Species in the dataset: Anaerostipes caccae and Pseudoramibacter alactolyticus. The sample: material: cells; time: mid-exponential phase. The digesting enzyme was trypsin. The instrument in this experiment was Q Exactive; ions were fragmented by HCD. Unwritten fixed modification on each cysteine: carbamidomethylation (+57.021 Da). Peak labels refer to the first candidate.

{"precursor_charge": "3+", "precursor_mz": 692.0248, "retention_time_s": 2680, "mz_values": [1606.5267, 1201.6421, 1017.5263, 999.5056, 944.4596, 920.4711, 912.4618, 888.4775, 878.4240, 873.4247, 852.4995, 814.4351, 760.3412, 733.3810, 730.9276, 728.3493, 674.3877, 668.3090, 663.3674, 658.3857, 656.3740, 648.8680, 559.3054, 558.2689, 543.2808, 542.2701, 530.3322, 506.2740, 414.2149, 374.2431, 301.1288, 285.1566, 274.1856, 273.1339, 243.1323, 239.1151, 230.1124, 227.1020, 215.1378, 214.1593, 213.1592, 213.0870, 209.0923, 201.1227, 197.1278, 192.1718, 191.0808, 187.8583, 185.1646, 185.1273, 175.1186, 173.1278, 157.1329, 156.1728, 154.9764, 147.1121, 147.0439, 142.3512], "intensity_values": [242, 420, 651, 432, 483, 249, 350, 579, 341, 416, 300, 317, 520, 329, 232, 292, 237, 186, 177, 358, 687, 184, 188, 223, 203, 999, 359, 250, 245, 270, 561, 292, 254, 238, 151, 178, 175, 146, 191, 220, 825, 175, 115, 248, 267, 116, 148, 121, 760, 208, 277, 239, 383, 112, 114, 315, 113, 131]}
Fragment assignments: {"b4": 542.27, "y9": 1017.53, "y8": 888.48, "b2": 301.13, "b5": 760.34, "b7": 944.46, "y9-H2O": 999.51, "y11": 1201.64, "b6": 873.42, "y5": 530.33, "y6": 658.39, "y1": 147.11, "internal QGV": 285.16, "y3": 374.24, "b3": 414.21, "a2": 273.13, "y12-H2O(2+)": 648.87}
Rank 1: HYIQW[+31.9898]IAIETEQGVQVK
Assignment confidence: 90%
Not ruled out: nothing close
Modified residues: dioxidation on W5
Calculated monoisotopic mass: 2073.0531 Da
Mass error: -0.3 ppm
Protein: Putative superoxide reductase (HMP0721_1220, E6MGT7)
Residues: 72-88
Measured neutral mass: 2073.053 Da
Residues the ladder does not order: H1-Y2, T10-E11, G13-V14, Q15-V16